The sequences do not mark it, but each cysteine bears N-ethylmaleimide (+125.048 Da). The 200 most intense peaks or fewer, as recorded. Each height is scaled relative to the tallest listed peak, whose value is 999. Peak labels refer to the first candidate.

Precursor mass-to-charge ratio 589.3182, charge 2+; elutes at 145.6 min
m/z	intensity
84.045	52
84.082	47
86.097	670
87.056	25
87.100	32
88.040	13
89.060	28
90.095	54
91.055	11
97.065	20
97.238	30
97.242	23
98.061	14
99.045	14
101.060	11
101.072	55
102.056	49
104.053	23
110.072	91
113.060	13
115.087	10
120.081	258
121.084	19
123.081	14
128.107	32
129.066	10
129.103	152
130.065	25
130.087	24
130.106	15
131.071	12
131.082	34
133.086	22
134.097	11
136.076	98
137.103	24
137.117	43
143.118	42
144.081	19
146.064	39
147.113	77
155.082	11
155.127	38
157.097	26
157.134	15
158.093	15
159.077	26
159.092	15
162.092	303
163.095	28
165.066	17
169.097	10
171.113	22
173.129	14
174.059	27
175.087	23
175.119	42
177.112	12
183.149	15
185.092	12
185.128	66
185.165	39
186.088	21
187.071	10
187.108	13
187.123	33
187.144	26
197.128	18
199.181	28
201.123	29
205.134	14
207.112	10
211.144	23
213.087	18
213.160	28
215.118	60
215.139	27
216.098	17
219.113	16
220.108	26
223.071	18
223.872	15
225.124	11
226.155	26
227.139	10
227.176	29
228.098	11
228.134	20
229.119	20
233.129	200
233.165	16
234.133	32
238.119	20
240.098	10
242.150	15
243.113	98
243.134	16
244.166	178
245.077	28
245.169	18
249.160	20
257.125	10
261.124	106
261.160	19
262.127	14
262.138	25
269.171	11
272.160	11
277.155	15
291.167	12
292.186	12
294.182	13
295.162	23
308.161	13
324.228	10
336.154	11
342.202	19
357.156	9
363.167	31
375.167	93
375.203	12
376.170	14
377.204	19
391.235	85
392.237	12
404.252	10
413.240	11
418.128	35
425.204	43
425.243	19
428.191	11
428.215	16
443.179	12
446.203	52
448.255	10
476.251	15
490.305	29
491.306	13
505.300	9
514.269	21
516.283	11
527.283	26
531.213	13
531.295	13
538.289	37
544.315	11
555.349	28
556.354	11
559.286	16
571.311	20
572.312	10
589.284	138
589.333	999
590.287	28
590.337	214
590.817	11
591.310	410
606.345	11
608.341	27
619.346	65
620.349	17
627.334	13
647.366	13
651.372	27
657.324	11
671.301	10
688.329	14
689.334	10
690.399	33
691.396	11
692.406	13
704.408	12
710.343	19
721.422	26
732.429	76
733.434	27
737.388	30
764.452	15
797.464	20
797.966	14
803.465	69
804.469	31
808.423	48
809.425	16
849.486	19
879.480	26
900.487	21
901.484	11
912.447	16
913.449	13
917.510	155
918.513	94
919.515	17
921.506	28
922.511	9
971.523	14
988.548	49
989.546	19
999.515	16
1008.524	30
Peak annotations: 147.113 [y1 +K] | 244.166 [y2 +P] | 391.235 [y3 +F] | 490.305 [y4 +V] | 619.346 [y5 +E] | 732.429 [y6 +L] | 803.465 [y7 +A] | 917.510 [y8 +N] | 988.548 [y9 +A] | 261.124 [b2 +[Acetyl]-FA] | 375.167 [b3 +N] | 446.203 [b4 +A] | 559.286 [b5 +L] | 688.329 [b6 +E] | 129.103 [y1-H2O] | 130.087 [y1-NH3] | 226.155 [y2-H2O] | 227.139 [y2-NH3] | 900.487 [y8-NH3] | 971.523 [y9-NH3] | 243.113 [b2-H2O] | 357.156 [b3-H2O] | 428.191 [b4-H2O] | 671.301 [b6-NH3] | 162.092 [a1] | 233.129 [a2] | 531.295 [a5] | 157.134 [int AL-CO] | 158.093 [int AN-CO] | 185.128 [int AL] | 186.088 [int AN] | 201.123 [int EV-CO] | 215.139 [int LE-CO] | 225.124 [int LE-H2O] | 229.119 [int EV] | 243.134 [int LE] | 257.125 [int ANA] | 342.202 [int LEV] | 413.240 [int ALEV] | 428.215 [int NALE] | 84.045 [imm. E-H2O] | 84.082 [imm. K-NH3] | 86.097 [imm. L/I] | 87.056 [imm. N] | 102.056 [imm. E] | 120.081 [imm. F] | 87.100 [imm. L/I 13C] | 121.084 [imm. F 13C] | 130.106 [y1-H2O 13C] | 163.095 [a1 13C] | 234.133 [a2 13C] | 245.169 [y2 13C] | 262.127 [b2 13C] | 376.170 [b3 13C] | 392.237 [y3 13C] | 491.306 [y4 13C] | 620.349 [y5 13C] | 689.334 [b6 13C] | 733.434 [y6 13C] | 804.469 [y7 13C] | 901.484 [y8-NH3 13C] | 918.513 [y8 13C] | 919.515 [y8 13C2] | 989.546 [y9 13C]
Peptide: [Acetyl]-FANALEVFPK 85%
Formula: C57H84N12O15; Matched intensity: 45%; Bond coverage: 9 of 9; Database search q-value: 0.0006; Source protein: T-complex protein 1 subunit theta (CCT8, Q7K3J0); Observed mass: 1176.622 Da

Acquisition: This one is from Drosophila melanogaster. Recorded for this sample: strain: S2R+; material: cells; silac mix: Hakai knockdown (heavy) vs lacZ control knockdown (light), forward. Proteins were subjected to digestion with trypsin. Precursors were fragmented using HCD; instrument: Q Exactive Plus.